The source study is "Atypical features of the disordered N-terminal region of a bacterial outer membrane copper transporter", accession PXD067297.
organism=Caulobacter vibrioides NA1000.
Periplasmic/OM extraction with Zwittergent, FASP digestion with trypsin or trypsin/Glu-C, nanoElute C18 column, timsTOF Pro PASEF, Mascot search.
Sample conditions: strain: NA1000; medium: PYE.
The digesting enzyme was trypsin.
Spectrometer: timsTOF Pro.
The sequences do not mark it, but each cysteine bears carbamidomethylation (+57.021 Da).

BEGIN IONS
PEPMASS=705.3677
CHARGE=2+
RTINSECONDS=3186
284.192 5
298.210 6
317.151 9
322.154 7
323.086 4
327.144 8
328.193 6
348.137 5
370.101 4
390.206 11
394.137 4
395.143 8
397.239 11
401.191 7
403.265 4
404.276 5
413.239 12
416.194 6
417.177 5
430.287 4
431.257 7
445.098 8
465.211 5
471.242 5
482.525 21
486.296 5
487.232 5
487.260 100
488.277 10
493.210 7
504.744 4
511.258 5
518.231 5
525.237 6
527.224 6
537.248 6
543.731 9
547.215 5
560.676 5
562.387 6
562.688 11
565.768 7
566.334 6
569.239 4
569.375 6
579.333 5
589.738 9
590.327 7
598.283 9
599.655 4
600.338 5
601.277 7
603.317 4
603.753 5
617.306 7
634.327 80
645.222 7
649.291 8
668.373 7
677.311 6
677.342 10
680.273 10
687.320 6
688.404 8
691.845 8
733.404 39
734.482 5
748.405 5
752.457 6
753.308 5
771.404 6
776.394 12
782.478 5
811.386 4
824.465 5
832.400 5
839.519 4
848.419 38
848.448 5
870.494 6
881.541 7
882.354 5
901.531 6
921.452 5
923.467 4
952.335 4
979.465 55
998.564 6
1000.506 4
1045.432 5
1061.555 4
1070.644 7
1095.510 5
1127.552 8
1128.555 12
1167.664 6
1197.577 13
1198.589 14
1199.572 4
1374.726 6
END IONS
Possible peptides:
#1 VLAFMDVFPQSR	99%
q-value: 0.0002 | Observed mass: 1408.721 Da
Ion assignments:
mz,ion
284.192,b3+
390.206,y3+
487.260,y4+
493.210,int. FMDV
617.306,y5-NH3+
634.327,y5+
677.342,b6+
733.404,y6+
748.405,a7+
776.394,b7+
848.419,y7+
923.467,b8+
979.465,y8+
1197.577,y10+
1198.589,y10+ isotope